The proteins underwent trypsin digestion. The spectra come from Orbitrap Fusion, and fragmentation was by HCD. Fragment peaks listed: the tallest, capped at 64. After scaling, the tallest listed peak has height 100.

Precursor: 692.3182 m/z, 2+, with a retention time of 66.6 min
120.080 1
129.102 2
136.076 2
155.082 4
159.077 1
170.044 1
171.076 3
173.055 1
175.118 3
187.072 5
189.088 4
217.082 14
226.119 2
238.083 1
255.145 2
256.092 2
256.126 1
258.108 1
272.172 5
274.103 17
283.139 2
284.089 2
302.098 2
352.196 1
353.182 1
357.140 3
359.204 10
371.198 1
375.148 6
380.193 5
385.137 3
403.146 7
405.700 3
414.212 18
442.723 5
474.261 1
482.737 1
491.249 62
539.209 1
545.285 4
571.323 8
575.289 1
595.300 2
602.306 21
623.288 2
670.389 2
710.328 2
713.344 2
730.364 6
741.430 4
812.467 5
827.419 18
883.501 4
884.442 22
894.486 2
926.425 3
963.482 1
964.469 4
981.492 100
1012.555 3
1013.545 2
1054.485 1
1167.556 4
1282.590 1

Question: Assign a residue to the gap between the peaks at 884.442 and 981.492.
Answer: Subtraction gives 97.050, which matches the residue mass of proline (P) (97.053).

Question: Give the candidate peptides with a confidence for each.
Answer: TDGEPGPQGWSPR
Match confidence: 0.99
Also possible: none found

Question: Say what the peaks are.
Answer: y9+ 981.49 | y9++ 491.25 | y8+ 884.44 | y5+ 602.31 | y7++ 414.21 | y7+ 827.42 | b3+ 274.10 | b2+ 217.08 | y3+ 359.20 | b4+ 403.15 | y6+ 730.36 | internal-GE 187.07 | y2+ 272.17 | internal-PGPQ 380.19 | y8++ 442.72 | y4+ 545.29 | y9-NH3+ 964.47 | y11+ 1167.56 | a2+ 189.09 | internal-PG 155.08 | b4-H2O+ 385.14 | y1+ 175.12 | y7-NH3++ 405.70 | y6-NH3+ 713.34 | internal-PQ 226.12 | internal-DGE 302.10 | b3-H2O+ 256.09 | y2-NH3+ 255.15 | internal-GPQ 283.14 | internal-DGE-H2O 284.09 | b6-H2O+ 539.21 | y9-NH3++ 482.74 | internal-DG 173.06 | y12+ 1282.59 | internal-GE-CO 159.08 | y9-H2O+ 963.48

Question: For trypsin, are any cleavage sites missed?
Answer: The peptide contains none.

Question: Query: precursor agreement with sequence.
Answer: The mass error is +0.3 ppm, as the calculated m/z is 692.3180.